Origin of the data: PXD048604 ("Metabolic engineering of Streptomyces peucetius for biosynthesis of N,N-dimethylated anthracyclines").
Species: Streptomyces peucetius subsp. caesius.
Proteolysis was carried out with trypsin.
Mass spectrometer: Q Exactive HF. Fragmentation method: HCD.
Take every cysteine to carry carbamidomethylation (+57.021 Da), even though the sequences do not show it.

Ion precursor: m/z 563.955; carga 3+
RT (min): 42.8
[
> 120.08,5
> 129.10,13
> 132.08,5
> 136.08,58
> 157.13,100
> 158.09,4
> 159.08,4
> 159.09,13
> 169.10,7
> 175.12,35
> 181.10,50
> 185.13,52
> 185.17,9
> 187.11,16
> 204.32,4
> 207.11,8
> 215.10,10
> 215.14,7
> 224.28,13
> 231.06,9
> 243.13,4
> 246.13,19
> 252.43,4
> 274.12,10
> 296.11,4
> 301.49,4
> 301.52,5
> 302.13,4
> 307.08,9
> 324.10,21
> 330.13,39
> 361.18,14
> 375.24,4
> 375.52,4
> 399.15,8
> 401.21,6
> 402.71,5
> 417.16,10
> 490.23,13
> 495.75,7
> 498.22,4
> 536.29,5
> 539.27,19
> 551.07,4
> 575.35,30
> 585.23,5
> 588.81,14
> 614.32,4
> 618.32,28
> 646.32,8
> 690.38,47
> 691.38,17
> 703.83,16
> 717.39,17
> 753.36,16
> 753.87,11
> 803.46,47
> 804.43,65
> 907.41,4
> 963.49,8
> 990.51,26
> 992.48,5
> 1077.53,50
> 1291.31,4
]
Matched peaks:
| m/z | ion |
|---|---|
| 157.13 | a2 |
| 158.09 | y1-17 |
| 159.09 | immonium W |
| 169.10 | VS-18 internal |
| 175.12 | y1 |
| 181.10 | y3^2 |
| 185.13 | b2 |
| 187.11 | VS internal |
| 215.10 | VD internal |
| 231.06 | DD internal |
| 246.13 | SW-28 internal |
| 274.12 | SW internal |
| 302.13 | DVS internal |
| 330.13 | VDD internal |
| 361.18 | y3 |
| 402.71 | y7^2 |
| 417.16 | DDVS internal |
| 490.23 | y4 |
| 495.75 | y8^2 |
| 539.27 | y9^2 |
| 588.81 | y10^2 |
| 618.32 | y5 |
| 646.32 | y11^2 |
| 703.83 | y12^2 |
| 717.39 | y6 |
| 753.36 | y13^2 |
| 804.43 | y7 |
| 990.51 | y8 |
| 1077.53 | y9 |
Best hit: ALVDDVSWSVKEGER
Assignment confidence: confident, 99%
Modifications: none | Chemical formula: C73H116N20O26 | Calculated monoisotopic mass: 1688.8370 Da | Share of listed intensity explained: 64% | Order not shown by the fragments: A1-L2, G13-E14